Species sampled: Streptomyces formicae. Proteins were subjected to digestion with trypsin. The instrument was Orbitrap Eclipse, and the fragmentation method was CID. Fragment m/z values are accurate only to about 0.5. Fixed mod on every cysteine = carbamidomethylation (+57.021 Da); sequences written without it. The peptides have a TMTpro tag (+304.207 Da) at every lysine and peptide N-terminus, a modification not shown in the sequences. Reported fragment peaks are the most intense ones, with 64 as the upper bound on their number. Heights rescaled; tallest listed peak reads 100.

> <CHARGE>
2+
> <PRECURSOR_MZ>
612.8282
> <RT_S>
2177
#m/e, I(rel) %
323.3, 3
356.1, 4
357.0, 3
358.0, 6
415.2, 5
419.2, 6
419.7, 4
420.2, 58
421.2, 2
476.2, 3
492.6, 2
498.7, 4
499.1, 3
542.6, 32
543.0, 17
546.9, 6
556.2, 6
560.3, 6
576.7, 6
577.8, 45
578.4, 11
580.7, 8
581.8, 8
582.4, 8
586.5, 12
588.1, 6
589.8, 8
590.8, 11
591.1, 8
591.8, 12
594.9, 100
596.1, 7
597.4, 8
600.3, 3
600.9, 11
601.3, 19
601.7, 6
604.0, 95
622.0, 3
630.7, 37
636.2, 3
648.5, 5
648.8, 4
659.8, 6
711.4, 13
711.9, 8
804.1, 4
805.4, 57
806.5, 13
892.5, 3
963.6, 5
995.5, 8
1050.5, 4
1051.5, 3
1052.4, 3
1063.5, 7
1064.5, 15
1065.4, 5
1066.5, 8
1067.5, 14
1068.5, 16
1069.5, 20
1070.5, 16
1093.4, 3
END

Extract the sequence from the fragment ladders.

The uncharged mass of the precursor at m/z 612.8282 (2+) is 1223.642 Da.

From a start of one proton (1.007), the b ions read from the N-terminal end:
b1 419.2: +418.2 = N with the terminal +304.21
b2 476.2: +57.0 = G
b ion 805.4: +329.2 = a gap, left open
b ion 892.5: +87.1 = S
b ion 963.6: +71.1 = A
b ion 1050.5: +86.9 = S
Whole peptide (MH+, less water) minus the last b ion: 156.1 = R

So far the sequence reads NG{329.2}SASR, with masses in place of the unread parts.

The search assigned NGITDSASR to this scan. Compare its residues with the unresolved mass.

The gap of 329.2 is ITD, calculated 329.159.
Total: 1223.643 Da calculated, 1223.642 Da from the precursor.

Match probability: 0.99
Identified fragments:
y4: 420.2
y6: 636.2
b1: 419.2
b2: 476.2
b5: 805.4
b6: 892.5
b7: 963.6
b8: 1050.5
parent-H2O^2: 604.0
y4 isotope: 421.2
b8 isotope: 1051.5